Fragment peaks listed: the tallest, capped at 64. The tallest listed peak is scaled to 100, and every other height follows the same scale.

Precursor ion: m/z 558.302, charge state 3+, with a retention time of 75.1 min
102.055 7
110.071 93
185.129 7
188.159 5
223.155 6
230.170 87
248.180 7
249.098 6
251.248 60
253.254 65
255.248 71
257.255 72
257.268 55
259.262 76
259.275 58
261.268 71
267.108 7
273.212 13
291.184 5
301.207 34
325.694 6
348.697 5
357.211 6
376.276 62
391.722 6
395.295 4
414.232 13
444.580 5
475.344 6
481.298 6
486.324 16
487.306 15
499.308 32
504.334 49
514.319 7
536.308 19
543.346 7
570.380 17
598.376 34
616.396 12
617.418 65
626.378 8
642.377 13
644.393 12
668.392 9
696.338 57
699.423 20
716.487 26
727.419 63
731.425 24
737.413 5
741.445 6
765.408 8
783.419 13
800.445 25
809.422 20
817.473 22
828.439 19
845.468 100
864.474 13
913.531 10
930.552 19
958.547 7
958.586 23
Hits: {"(tmt)-APTVEHIC(cam)C(cam)K(tmt)": 0.99}
Modifications: a TMT 6/10/11-plex tag on the N-terminus, carbamidomethylation on C8, carbamidomethylation on C9 and a TMT 6/10/11-plex tag on K10; Calculated monoisotopic mass: 1671.8842 Da; Intensity explained: 33%; Bond coverage: 8 of 9
Fragment ions:
mz,ion
376.276,y1
536.308,y2
696.338,y3
809.422,y4
301.207,b1
499.308,b3
598.376,b4
727.419,b5
864.474,b6
481.298,b3-H2O
273.212,a1
570.380,a4
699.423,a5
102.055,imm(E)
110.071,imm(H)
230.170,tag ion

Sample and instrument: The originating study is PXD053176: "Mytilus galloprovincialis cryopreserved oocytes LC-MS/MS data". Taxon: Mytilus galloprovincialis. Protein digestion was performed with trypsin. The instrument in this experiment was LTQ Orbitrap Elite.